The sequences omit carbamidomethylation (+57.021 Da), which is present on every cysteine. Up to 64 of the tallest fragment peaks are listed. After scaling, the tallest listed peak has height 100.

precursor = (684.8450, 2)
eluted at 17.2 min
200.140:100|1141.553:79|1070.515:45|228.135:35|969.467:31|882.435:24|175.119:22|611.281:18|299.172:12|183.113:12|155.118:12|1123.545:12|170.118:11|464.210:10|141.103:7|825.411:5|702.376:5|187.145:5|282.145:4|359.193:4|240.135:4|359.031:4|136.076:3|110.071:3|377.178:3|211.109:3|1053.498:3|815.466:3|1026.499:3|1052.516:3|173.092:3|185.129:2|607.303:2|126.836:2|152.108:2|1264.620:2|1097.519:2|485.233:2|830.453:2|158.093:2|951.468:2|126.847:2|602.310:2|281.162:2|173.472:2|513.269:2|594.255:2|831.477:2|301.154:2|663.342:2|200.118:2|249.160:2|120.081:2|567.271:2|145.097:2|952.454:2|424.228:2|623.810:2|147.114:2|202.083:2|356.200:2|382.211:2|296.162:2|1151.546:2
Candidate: NIATSGK[+86.0368]FSSDR
How sure: 0.90
PTMs: hydroxyisobutyrylation on K7
Elemental formula: C57H93N17O22
Calculated mass: 1367.6681 Da
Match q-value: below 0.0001
Observed mass: 1367.675 Da
Stretches of unproven order: N1-I2, S10-D11
Labelled peaks: y1 175.12; y3 377.18; y4 464.21; y5 611.28; y6 825.41; y7 882.44; y8 969.47; y8++ 485.23; y9 1070.52; y10 1141.55; b2 228.14; b3 299.17; y1-NH3 158.09; y5-NH3 594.26; y10-H2O 1123.55; b2-NH3 211.11; b3-H2O 281.16; b3-NH3 282.15; b4-H2O 382.21; a2 200.14; int. AT-CO 145.10; int. AT 173.09; int. IA 185.13; int. SGK[+86.0368] 359.19; Imm-F 120.08

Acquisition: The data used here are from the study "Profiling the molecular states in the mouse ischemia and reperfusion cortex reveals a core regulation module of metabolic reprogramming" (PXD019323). Species sampled: Mus musculus. Proteolytic enzyme: trypsin. Setup: Q Exactive Plus, HCD.